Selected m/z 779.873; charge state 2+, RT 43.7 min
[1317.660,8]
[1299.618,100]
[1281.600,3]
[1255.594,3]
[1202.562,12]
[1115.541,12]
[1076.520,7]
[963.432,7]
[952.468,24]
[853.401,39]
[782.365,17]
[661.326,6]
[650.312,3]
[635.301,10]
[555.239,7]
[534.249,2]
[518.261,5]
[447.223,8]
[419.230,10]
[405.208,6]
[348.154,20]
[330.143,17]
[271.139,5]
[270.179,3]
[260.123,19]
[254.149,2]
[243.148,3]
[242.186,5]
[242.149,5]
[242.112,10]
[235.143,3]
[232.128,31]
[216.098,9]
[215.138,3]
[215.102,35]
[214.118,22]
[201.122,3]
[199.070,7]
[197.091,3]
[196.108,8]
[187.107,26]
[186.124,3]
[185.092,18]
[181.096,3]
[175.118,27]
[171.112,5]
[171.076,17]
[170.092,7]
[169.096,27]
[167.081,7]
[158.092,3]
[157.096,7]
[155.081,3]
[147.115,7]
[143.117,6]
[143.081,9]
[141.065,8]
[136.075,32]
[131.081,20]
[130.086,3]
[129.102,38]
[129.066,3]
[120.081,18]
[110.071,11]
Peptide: [Carbamidomethyl]-TTPSYVAFTETER
Est. probability: 65%
Also possible: none of these (35%)
Fragment annotation:
120.081	imm. F
131.081	a1
136.075	imm. Y
143.117	int. VA-28
157.096	int. PS-28
158.092	y1-17
167.081	int. PS-18
171.112	int. VA
175.118	y1
185.092	int. PS
232.128	a2
242.112	b2-18
260.123	b2
330.143	int. PSY-18
348.154	int. PSY
405.208	y3
419.230	int. VAFT
447.223	int. PSYV
518.261	int. PSYVA
534.249	y4
635.301	y5
650.312	y11(2+)
782.365	y6
853.401	y7
952.468	y8
1115.541	y9
1202.562	y10
1281.600	y11-18
1299.618	y11

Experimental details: Source species: Phaeodactylum tricornutum. The protease used was trypsin. The mass spectrometer used for acquisition was Q Exactive Plus.